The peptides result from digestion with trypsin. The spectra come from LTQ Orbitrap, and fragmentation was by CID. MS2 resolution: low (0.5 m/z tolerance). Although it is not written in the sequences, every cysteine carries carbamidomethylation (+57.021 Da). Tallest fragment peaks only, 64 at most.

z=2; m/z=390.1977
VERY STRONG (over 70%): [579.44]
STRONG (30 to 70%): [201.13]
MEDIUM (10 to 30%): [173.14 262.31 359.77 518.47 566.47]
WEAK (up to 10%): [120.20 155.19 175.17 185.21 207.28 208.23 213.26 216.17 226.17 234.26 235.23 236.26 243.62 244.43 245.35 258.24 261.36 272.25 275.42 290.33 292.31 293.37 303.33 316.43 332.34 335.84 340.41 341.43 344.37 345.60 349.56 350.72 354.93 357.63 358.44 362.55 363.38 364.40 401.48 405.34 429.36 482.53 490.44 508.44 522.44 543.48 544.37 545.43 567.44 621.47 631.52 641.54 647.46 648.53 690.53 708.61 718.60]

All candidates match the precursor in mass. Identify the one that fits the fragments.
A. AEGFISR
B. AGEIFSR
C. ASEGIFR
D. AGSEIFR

A
Number of matched b and y ions: 12 for A, 8 for B, 5 for C and 5 for D.

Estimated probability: 0.98
Labelled peaks:
mz,ion
120.20,imm(F)
173.14,a2
175.17,y1
201.13,b2
258.24,b3
262.31,y2
354.93,y6(2+)
405.34,b4
518.47,b5
522.44,y4
579.44,y5
690.53,y6-H2O